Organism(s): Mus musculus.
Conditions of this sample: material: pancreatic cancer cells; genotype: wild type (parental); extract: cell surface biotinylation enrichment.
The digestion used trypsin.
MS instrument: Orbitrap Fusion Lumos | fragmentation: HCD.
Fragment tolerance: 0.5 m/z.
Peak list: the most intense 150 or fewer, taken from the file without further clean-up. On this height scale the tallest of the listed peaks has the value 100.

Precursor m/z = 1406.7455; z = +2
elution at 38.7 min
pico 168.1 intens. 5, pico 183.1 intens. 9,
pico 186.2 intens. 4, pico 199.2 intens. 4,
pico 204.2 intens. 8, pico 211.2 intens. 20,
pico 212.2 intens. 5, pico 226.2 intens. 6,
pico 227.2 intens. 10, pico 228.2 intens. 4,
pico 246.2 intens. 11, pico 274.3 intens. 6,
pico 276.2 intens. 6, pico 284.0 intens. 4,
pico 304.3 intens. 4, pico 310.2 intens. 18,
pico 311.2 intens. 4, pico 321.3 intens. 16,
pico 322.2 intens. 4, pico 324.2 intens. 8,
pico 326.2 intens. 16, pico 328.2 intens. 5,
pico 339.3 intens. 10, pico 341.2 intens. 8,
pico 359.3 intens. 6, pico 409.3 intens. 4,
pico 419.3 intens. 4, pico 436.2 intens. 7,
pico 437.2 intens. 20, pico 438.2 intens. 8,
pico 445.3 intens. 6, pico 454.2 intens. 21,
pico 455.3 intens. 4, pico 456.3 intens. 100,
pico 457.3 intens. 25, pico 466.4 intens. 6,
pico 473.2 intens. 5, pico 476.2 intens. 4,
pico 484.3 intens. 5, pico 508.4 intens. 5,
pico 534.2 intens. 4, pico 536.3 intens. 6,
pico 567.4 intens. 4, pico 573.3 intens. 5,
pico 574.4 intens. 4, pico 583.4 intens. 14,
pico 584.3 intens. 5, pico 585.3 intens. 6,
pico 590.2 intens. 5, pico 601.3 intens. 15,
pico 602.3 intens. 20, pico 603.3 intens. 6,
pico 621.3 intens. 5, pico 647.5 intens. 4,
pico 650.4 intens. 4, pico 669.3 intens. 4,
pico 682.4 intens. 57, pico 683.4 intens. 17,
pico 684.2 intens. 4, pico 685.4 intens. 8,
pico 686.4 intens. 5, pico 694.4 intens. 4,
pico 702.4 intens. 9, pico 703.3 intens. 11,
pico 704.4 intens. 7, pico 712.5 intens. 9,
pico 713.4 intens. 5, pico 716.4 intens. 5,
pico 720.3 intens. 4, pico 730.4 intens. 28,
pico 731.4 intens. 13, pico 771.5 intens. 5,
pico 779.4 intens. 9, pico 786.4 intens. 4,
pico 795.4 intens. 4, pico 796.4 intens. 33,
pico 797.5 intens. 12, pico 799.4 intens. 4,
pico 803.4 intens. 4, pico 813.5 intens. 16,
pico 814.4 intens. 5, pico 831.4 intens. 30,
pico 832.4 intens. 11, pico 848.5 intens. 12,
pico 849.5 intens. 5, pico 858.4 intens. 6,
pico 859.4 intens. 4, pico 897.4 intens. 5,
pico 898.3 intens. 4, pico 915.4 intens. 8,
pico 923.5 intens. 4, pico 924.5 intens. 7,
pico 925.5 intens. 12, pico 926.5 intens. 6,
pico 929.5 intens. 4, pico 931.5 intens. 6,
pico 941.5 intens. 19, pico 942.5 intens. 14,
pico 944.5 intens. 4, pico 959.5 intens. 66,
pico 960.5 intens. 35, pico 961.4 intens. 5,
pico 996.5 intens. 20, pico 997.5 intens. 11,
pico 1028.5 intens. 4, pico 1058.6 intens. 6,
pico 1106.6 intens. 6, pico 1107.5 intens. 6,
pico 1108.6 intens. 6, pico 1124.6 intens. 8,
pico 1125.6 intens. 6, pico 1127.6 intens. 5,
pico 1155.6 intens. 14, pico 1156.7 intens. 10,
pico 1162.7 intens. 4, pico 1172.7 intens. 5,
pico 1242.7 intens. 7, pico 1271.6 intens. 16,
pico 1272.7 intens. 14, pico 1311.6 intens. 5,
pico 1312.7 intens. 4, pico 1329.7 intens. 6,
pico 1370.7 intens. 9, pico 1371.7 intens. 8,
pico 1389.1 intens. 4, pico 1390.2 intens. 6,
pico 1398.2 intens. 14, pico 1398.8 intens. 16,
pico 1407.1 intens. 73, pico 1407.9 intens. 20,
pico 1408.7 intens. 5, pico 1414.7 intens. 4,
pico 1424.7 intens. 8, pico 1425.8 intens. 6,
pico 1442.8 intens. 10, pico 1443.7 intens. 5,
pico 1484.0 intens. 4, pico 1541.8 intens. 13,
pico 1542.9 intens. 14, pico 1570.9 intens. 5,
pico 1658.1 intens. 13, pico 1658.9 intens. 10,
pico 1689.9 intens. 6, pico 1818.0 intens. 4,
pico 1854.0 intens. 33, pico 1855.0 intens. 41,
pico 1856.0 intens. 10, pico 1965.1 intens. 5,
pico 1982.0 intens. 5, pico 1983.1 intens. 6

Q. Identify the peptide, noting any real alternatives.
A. KPLDFETQPVSSIVFQAENPEPLVK, very strong

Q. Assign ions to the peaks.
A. 246.2 -> y2; 359.3 -> y3; 456.3 -> y4; 585.3 -> y5; 682.4 -> y6; 796.4 -> y7; 925.5 -> y8; 996.5 -> y9; 1124.6 -> y10; 1271.6 -> y11; 1370.7 -> y12; 1570.9 -> y14; 1854.0 -> y17; 1982.0 -> y18; 226.2 -> b2; 339.3 -> b3; 454.2 -> b4; 601.3 -> b5; 730.4 -> b6; 831.4 -> b7; 959.5 -> b8; 1155.6 -> b10; 1242.7 -> b11; 1329.7 -> b12; 1442.8 -> b13; 1541.8 -> b14; 341.2 -> y3-H2O; 567.4 -> y5-H2O; 779.4 -> y7-NH3; 1107.5 -> y10-NH3; 1965.1 -> y18-NH3; 321.3 -> b3-H2O; 436.2 -> b4-H2O; 437.2 -> b4-NH3; 583.4 -> b5-H2O; 813.5 -> b7-H2O; 941.5 -> b8-H2O; 1311.6 -> b12-H2O; 1424.7 -> b13-H2O; 573.3 -> a5; 702.4 -> a6; 803.4 -> a7; 931.5 -> a8; 1028.5 -> a9; 1127.6 -> a10; 455.3 -> b4 isotope; 457.3 -> y4 isotope; 683.4 -> y6 isotope; 731.4 -> b6 isotope; 797.5 -> y7 isotope; 832.4 -> b7 isotope; 926.5 -> y8 isotope; 960.5 -> b8 isotope; 997.5 -> y9 isotope; 1125.6 -> y10 isotope; 1156.7 -> b10 isotope; 1272.7 -> y11 isotope; 1371.7 -> y12 isotope; 1443.7 -> b13 isotope; 1542.9 -> b14 isotope; 1855.0 -> y17 isotope; 1983.1 -> y18 isotope

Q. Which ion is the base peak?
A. The signal at m/z 456.3 corresponds to y4, namely the last 4 residues (PLVK), charge 1+.

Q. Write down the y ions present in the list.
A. y2, y3, y4, y5, y6, y7, y8, y9, y10, y11, y12, y14, y17 and y18.